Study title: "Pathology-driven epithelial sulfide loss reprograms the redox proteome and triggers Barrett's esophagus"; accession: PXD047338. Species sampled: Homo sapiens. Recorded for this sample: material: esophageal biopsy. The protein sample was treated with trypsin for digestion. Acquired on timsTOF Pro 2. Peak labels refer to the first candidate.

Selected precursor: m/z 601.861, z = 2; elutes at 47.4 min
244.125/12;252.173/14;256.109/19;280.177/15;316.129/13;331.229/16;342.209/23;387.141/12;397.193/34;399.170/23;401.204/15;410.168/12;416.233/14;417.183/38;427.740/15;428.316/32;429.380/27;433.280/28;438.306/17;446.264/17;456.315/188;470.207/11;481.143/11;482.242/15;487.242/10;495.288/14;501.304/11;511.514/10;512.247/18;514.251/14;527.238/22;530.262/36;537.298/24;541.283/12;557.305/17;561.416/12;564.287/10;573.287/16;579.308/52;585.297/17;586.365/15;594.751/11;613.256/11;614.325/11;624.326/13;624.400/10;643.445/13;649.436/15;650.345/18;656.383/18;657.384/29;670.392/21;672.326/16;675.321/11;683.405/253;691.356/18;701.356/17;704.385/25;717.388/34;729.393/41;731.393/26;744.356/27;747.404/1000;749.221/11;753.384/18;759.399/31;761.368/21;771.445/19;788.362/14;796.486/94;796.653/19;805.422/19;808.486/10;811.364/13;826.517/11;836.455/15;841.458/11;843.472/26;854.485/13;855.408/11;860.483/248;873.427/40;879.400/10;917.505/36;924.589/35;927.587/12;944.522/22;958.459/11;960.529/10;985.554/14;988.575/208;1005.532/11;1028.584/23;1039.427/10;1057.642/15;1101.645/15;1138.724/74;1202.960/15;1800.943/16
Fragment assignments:
  747.40 y_7
  683.41 y_7-CH4SO
  860.48 y_8
  988.58 y_9
  456.32 b_4
  796.49 y_8-CH4SO
  579.31 y_5
  729.39 y_7-H2O
  530.26 PAM(ox)TI internal
  428.32 a_4
  843.47 y_8-NH3
  771.45 b_7
  650.35 y_6
  438.31 b_4-H2O
  331.23 y_3
  1101.65 y_10
  427.74 b_8-H2O^2
  985.55 b_9
  316.13 PAM(ox) internal
  854.49 b_8-H2O
  624.40 b_6
  808.49 b_8-CH4SO
Candidate: TLKIPAM(ox)TIAK
ID confidence: very high
Modifications: oxidation on M7
Intensity explained: 62%
Cleavages seen: 9 of 10
Protein's organism: Homo sapiens
Observed mass: 1201.707 Da
Stretches of unproven order: A10-K11